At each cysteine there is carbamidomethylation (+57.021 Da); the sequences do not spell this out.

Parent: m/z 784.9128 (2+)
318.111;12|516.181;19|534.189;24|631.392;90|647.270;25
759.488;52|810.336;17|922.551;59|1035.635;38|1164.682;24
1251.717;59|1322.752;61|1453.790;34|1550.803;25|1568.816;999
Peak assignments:
631.39,y5
759.49,y6 +K
922.55,y7 +Y
1035.64,y8 +L
1164.68,y9 +E
1251.72,y10 +S
1322.75,y11 +A
1453.79,y12 +M
318.11,b3 +DMA
534.19,b5 +SE
647.27,b6 +L
810.34,b7 +Y
516.18,b5-H2O
1568.82,prec
Putative peptide: DMASELYKPFVIR
Match confidence: 99%
Formula: C72H113N17O20S | Precursor mass error: +2.7 ppm | Source protein: DNA-directed RNA polymerase subunit beta' (rpoC, A5FIJ4) | Position in protein: 392-404 | Taxon: Flavobacterium johnsoniae | Neutral mass: 1567.811 Da | Residues whose order the peaks leave open: P9-R13

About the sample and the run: This sample is of Flavobacterium johnsoniae origin. Proteins were cut into peptides with trypsin. Instrument = timsTOF Pro.